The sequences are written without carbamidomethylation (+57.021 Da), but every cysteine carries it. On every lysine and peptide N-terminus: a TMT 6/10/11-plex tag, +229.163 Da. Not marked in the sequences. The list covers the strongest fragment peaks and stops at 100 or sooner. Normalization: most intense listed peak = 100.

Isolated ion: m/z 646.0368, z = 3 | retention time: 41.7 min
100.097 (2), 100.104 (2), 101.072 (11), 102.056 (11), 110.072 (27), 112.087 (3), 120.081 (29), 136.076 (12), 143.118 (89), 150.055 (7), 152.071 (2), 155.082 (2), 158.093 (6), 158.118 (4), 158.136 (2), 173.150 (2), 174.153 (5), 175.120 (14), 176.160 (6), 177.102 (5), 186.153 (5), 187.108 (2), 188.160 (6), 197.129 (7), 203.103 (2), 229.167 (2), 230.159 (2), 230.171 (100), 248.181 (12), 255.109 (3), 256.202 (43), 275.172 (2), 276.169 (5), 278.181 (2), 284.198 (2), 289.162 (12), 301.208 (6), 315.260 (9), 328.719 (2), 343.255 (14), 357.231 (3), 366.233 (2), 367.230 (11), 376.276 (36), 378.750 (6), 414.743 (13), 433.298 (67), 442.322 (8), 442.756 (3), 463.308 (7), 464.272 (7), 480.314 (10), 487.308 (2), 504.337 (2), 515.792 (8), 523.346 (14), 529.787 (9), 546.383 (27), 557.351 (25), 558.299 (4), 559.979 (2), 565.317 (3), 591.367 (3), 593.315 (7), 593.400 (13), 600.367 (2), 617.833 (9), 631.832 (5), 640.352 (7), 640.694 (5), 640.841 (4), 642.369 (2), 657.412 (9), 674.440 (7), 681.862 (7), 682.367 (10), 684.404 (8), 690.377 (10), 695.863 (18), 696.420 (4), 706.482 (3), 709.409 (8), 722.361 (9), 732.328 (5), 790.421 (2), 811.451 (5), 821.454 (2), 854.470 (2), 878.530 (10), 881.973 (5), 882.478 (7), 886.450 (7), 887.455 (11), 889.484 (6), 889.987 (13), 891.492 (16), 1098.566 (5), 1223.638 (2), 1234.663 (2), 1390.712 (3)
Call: LVDRDTEGFQIGK
Assignment confidence: secure, 99%
Calculated monoisotopic mass: 1935.0831 Da | Share of listed intensity explained: 46% | Bonds covered: 11 of 12 | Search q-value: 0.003 | Protein's organism: Mus musculus | Observed mass: 1935.089 Da | Order taken from the database: T6-E7
Ion assignments: 230.171 -> whole tag; 433.298 -> y2; 376.276 -> y1; 120.081 -> immonium F; 546.383 -> y3; 557.351 -> b3; 695.863 -> b10 2+; 343.255 -> b1; 414.743 -> b5 2+; 101.072 -> immonium Q; 102.056 -> immonium E; 690.377 -> y10 2+; 682.367 -> y10-NH3 2+ iso1; 878.530 -> y6; 529.787 -> b7 2+; 657.412 -> y4-NH3; 315.260 -> a1; 442.322 -> b2; 674.440 -> y4; 681.862 -> y10-NH3 2+; 631.832 -> b9 2+; 1098.566 -> b8-NH3; 811.451 -> b5-NH3; 558.299 -> b8 2+; 696.420 -> b4-NH3; 357.231 -> b4 2+; 1390.712 -> b10; 112.087 -> immonium R-NH3; 1223.638 -> y9

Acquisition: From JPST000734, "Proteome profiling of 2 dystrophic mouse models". The sample material stems from Mus musculus. Recorded for this sample: strain: C57BL/6 background; material: tibialis anterior muscle; health: mixed: healthy and Duchenne muscular dystrophy models; time: 80 weeks of age; multiplexed genotypes: wild type, mdx, mdx52 (3 mice each); fraction: IEF fraction 54. Digested with trypsin. Fragment spectra were generated by HCD and measured on Q Exactive.